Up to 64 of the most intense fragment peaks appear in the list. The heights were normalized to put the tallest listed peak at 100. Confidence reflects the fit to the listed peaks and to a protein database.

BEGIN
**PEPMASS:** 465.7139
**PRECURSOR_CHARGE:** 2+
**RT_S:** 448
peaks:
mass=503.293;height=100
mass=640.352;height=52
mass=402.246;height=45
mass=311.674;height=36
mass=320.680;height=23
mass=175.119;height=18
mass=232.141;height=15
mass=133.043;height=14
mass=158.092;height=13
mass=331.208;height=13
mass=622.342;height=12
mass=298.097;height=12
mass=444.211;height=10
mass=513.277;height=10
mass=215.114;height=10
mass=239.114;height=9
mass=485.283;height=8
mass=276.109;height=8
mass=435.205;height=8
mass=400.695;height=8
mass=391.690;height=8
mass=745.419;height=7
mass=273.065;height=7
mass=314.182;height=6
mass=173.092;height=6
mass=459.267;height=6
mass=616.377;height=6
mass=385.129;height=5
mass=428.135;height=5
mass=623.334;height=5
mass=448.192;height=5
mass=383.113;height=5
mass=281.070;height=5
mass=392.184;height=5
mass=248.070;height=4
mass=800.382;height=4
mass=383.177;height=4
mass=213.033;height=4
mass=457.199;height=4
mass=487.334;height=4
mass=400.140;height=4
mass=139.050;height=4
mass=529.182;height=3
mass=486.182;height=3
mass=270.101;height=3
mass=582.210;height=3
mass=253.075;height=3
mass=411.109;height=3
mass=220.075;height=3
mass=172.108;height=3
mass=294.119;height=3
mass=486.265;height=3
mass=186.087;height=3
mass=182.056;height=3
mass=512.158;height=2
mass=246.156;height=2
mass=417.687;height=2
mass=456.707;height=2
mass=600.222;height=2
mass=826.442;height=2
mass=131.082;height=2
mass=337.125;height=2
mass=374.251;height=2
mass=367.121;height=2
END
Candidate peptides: {"[Carbamyl]-SC[Carbamidomethyl]HTAVGR": "90%"}
Modified residues: carbamylation on the N-terminus and carbamidomethylation on C2
Error: -0.5 ppm
Cleavages seen: 7 of 7
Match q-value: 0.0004
Order not shown by the fragments: none
Ions assigned:
503.293  y5
640.352  y6
402.246  y4
311.674  y6-H2O 2+
320.680  y6 2+
175.119  y1
232.141  y2
133.043  C(cam) immonium
158.092  y1-NH3
331.208  y3
622.342  y6-H2O
298.097  internal C[Carbamidomethyl]H
215.114  y2-NH3
239.114  internal HT
485.283  y5-H2O
400.695  y7 2+
391.690  y7-H2O 2+
273.065  b2-H2O
314.182  y3-NH3
173.092  internal TA
428.135  b3
392.184  y7-NH3 2+
800.382  y7
457.199  precursor-NH3 2+
400.140  a3
529.182  b4
270.101  internal C[Carbamidomethyl]H-CO
582.210  b5-H2O
486.265  y5-NH3
456.707  precursor-H2O 2+
600.222  b5

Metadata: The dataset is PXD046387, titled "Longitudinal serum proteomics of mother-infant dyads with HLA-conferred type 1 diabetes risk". The biological source of the sample is Homo sapiens. Sample details: material: serum; clinical group: HLA-conferred type 1 diabetes risk. Cleaved with trypsin. Fragmentation by HCD; spectra measured on Q Exactive HF.